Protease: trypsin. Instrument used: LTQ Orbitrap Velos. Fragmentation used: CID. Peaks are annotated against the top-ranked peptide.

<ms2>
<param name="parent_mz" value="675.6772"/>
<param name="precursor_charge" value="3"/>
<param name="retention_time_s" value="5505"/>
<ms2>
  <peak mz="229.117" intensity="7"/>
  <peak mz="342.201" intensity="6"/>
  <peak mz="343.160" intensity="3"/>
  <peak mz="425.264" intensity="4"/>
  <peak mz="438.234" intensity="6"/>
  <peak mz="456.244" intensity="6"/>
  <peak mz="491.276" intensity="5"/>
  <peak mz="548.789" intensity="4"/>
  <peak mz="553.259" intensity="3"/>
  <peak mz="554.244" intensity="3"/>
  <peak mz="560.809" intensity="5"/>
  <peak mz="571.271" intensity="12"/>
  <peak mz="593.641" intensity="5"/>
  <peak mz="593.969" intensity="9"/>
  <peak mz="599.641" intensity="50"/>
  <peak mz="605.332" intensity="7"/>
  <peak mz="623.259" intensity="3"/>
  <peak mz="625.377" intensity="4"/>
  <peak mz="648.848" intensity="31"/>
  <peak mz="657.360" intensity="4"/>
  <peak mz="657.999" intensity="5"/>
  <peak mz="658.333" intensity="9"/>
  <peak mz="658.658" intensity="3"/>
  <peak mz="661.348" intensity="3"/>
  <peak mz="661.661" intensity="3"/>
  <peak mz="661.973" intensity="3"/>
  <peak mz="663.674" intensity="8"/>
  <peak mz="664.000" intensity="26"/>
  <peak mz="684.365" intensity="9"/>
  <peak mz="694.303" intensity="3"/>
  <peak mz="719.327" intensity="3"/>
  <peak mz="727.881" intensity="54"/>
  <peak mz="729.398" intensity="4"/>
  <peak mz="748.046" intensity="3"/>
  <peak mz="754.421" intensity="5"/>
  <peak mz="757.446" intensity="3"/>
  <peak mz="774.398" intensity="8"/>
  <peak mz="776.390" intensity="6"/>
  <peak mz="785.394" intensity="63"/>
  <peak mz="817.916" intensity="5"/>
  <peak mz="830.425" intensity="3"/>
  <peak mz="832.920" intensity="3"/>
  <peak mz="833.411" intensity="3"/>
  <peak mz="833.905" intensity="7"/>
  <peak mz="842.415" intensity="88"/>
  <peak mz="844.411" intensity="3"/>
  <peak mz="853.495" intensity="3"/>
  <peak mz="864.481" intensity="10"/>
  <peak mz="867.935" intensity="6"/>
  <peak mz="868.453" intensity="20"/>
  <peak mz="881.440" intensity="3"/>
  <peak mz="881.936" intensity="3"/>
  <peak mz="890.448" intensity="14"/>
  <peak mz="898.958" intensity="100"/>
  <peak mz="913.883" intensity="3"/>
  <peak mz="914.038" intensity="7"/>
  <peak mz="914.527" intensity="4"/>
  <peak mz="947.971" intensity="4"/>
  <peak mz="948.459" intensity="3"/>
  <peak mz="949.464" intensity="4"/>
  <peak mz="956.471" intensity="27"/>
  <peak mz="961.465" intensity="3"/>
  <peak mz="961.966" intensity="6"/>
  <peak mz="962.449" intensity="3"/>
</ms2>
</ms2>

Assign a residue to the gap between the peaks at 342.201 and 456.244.
The difference is 114.043, which corresponds to asparagine (N), residue mass 114.043.

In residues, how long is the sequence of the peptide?
Residues: 19.

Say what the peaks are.
229.12 [b2], 342.20 [b3], 343.16 [int(DLN)], 425.26 [y3], 438.23 [b4-H2O], 456.24 [b4], 491.28 [y9(2+)], 548.79 [y10(2+)], 553.26 [b5-H2O], 554.24 [b5-NH3], 571.27 [b5], 599.64 [y17(3+)], 605.33 [y11(2+)], 625.38 [y5], 648.85 [y12(2+)], 684.37 [y13(2+)], 727.88 [y14(2+)], 754.42 [y6], 776.39 [y15-H2O(2+)], 785.39 [y15(2+)], 833.41 [y16-H2O(2+)], 833.91 [y16-NH3(2+)], 842.42 [y16(2+)], 853.50 [y7], 890.45 [y17-NH3(2+)], 898.96 [y17(2+)], 956.47 [y18(2+)]

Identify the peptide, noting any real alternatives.
LDLNDSASIDGAVESILHR
Confidence: 99%